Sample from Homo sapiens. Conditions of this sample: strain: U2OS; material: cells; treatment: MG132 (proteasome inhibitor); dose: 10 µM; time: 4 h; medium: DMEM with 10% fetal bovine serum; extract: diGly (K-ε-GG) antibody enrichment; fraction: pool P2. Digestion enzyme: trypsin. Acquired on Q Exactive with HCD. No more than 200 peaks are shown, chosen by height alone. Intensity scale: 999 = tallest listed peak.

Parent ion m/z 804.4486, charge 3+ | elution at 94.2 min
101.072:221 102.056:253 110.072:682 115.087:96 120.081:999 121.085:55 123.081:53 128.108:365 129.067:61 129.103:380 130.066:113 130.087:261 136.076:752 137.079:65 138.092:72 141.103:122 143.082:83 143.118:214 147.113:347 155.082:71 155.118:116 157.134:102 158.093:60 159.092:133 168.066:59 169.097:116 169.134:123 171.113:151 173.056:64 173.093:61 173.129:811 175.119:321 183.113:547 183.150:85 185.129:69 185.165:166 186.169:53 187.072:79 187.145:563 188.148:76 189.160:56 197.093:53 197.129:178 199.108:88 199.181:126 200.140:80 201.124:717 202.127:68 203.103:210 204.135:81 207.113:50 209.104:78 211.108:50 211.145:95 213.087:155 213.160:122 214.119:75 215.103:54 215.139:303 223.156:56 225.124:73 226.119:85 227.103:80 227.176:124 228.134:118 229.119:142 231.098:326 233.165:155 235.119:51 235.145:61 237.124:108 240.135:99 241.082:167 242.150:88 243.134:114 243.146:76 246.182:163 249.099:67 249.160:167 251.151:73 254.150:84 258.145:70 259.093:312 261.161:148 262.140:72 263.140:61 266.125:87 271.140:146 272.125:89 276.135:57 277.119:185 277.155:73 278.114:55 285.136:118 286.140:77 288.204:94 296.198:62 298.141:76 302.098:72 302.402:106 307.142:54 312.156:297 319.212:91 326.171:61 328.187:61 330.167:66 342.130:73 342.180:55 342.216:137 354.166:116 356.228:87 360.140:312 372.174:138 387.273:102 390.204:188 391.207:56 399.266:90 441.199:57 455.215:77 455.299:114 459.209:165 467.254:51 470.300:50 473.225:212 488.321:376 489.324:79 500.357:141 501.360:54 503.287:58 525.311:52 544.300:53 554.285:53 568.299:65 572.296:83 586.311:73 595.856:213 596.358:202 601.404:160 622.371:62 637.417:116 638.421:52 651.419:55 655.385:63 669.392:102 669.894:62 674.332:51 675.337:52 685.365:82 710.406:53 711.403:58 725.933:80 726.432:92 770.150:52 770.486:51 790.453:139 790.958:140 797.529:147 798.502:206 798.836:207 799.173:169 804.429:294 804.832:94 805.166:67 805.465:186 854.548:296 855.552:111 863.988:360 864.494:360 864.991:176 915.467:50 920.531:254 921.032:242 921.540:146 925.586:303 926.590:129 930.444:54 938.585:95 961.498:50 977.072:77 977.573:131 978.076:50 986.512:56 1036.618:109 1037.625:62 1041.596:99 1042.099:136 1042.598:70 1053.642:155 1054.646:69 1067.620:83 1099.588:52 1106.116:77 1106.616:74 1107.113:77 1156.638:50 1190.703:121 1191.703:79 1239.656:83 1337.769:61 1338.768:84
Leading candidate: VTEELLFELFHQAGPVIK[GG]VK (prob. 99%)
Mods: a diglycine remnant of ubiquitin on K18
Monoisotopic mass: 2410.3260 Da
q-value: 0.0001
Precursor neutral mass: 2410.324 Da
Order not fixed by the main ion series: P15-V16
Explained peaks: 120.081 = imm(F); 173.129 = a2; 201.124 = b2; 110.072 = imm(H); 183.113 = b2-H2O; 129.103 = y1-H2O; 488.321 = y3; 863.988 = y14(2+); 864.494 = y14(2+) 13C; 147.113 = y1; 231.098 = int TE; 360.140 = int TEE; 259.093 = int EE; 925.586 = y8; 215.139 = int EL-CO; 312.156 = b3-H2O; 854.548 = y7; 130.087 = y1-NH3; 920.531 = y15(2+); 102.056 = imm(E); 921.032 = y15(2+) 13C; 101.072 = imm(Q); 595.856 = y10(2+); 473.225 = int TEEL; 203.103 = int TE-CO; 596.358 = y10(2+) 13C; 390.204 = int LFE; 277.119 = int FE; 197.129 = int PV; 864.991 = y14(2+) 13C2; 241.082 = int EE-H2O; 185.165 = int VI-CO; 459.209 = b4; 246.182 = y2; 601.404 = y4; 233.165 = int LF-CO; 213.087 = int TE-H2O; 1053.642 = y9; 261.161 = int LF; 797.529 = y6; 921.540 = y15(2+) 13C2; 790.958 = y13(2+) 13C; 790.453 = y13(2+); 342.216 = int K[GG]V; 1042.099 = y17(2+) 13C; 977.573 = y16(2+) 13C; 926.590 = y8 13C; 199.181 = int LL-CO; 227.176 = int LL; 169.134 = int PV-CO; 213.160 = int VI; 1190.703 = y10; 285.136 = int FH; 243.134 = int EL; 455.299 = int VIK[GG]; 855.552 = y7 13C; 1036.618 = y9-NH3; 669.392 = y11(2+); 1041.596 = y17(2+); 726.432 = y12(2+) 13C; 399.266 = y6(2+); 356.228 = int IK[GG]; 266.125 = int HQ; 226.119 = int AGP; 1338.768 = y11 13C; 254.150 = int GPV; 572.296 = b5; 725.933 = y12(2+); 489.324 = y3 13C; 1191.703 = y10 13C; 1106.116 = y18(2+); 1107.113 = y18(2+) 13C2; 977.072 = y16(2+); 1106.616 = y18(2+) 13C; 225.124 = int EL-H2O; 342.130 = int TEE-H2O; 155.082 = int GP; 1042.598 = y17(2+) 13C2; 1054.646 = y9 13C; 202.127 = b2 13C; 330.167 = b3; 1037.625 = y9-NH3 13C; 669.894 = y11(2+) 13C; 129.067 = int AG; 1337.769 = y11; 503.287 = int ELLF; 441.199 = b4-H2O; 391.207 = int LFE 13C; 121.085 = imm(F) 13C; 651.419 = int PVIK[GG]V; 544.300 = a5; 554.285 = b5-H2O; 186.169 = int VI-CO 13C; 961.498 = b8; 1156.638 = y19(2+); 978.076 = y16(2+) 13C2